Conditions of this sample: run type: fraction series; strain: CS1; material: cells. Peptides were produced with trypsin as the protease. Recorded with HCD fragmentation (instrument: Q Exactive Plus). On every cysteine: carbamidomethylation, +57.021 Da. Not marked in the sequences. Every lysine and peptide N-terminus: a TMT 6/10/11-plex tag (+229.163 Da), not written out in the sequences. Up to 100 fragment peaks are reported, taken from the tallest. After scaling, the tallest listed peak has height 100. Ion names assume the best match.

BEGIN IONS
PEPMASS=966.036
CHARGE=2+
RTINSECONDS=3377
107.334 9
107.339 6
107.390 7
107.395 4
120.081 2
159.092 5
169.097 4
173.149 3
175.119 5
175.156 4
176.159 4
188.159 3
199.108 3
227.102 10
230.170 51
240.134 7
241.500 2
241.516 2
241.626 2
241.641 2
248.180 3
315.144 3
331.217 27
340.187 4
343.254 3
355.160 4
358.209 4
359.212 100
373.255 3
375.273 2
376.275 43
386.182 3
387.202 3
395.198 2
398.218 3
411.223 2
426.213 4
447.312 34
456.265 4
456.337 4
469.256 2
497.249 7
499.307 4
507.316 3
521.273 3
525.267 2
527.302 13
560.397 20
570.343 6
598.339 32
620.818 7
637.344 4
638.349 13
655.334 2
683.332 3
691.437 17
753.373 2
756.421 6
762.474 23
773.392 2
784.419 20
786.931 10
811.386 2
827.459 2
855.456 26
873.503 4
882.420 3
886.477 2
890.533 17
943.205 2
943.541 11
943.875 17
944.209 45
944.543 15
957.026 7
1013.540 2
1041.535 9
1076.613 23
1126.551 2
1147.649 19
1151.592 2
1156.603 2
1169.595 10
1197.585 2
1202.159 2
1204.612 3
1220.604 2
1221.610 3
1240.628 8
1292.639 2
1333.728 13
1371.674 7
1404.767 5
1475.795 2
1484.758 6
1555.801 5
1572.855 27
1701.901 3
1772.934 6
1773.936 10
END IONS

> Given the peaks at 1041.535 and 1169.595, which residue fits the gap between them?
Between the peaks lies a gap of 128.060, matching glutamine (Q), for which the residue mass is 128.059.

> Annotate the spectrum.
159.09 → Imm-W
169.10 → internal PA
230.17 → whole tag
240.13 → internal PAA
315.14 → internal WQ
331.22 → a1
359.21 → b1
376.28 → y1
386.18 → internal AWQ
426.21 → internal PAAW
447.31 → y2
456.27 → b2
497.25 → internal PAAWA
499.31 → a3
527.30 → b3
560.40 → y3
570.34 → a4
598.34 → b4
683.33 → internal PAAWAW
691.44 → y4
756.42 → a5
762.47 → y5
784.42 → b5
786.93 → y12++
827.46 → a6
855.46 → b6
873.50 → y6-NH3
890.53 → y6
957.03 → parent-H2O++
1013.54 → a7
1041.54 → b7
1076.61 → y7
1147.65 → y8
1151.59 → b8-H2O
1169.60 → b8
1240.63 → b9
1333.73 → y9
1371.67 → b10
1404.77 → y10
1475.80 → y11
1484.76 → b11
1555.80 → b12
1572.86 → y12

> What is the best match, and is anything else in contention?
EPAAWAWQAMLAK
Conf.: very strong

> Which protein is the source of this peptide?
Acetylornithine aminotransferase (argD, A0A6P1ZEB4), residues 348 to 360.

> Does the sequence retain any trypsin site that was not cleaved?
None present.

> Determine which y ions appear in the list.
y1, y2, y3, y4, y5, y6, y7, y8, y9, y10, y11 and y12.

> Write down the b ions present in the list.
b1, b2, b3, b4, b5, b6, b7, b8, b9, b10, b11 and b12.